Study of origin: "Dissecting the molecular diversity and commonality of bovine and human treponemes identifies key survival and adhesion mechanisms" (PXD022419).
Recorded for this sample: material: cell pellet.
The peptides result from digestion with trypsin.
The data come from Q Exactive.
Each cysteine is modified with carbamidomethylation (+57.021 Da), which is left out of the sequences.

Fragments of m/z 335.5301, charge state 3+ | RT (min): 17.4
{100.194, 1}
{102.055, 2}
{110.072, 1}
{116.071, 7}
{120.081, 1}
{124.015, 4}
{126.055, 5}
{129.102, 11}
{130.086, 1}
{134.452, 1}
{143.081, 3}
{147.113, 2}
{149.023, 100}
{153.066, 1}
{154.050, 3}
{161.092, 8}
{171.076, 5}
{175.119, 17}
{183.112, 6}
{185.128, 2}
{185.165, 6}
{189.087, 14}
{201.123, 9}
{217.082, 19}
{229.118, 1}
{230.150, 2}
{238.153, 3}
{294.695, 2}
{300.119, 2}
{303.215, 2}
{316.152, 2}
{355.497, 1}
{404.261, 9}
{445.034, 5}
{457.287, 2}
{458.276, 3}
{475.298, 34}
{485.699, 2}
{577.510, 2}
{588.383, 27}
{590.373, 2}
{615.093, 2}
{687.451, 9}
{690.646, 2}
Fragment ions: 475.298 = y4, 588.383 = y5, 217.082 = int. SE, 175.119 = y1, 189.087 = b2, 404.261 = y3, 201.123 = int. EV-CO, 687.451 = y6, 161.092 = a2, 171.076 = b2-H2O, 238.153 = y4 2+, 458.276 = y4-NH3, 294.695 = y5 2+, 303.215 = y2, 102.055 = immonium E, 457.287 = y4-H2O, 316.152 = int. SEV, 185.128 = int. IA, 300.119 = b3-H2O, 230.150 = int. TK, 229.118 = int. EV
Suggested sequence: TSEVIATKR
Estimated confidence: 0.99
Also possible: none in contention
Modified residues: none
Matched intensity: 51%
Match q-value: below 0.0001
Precursor neutral mass: 1003.568 Da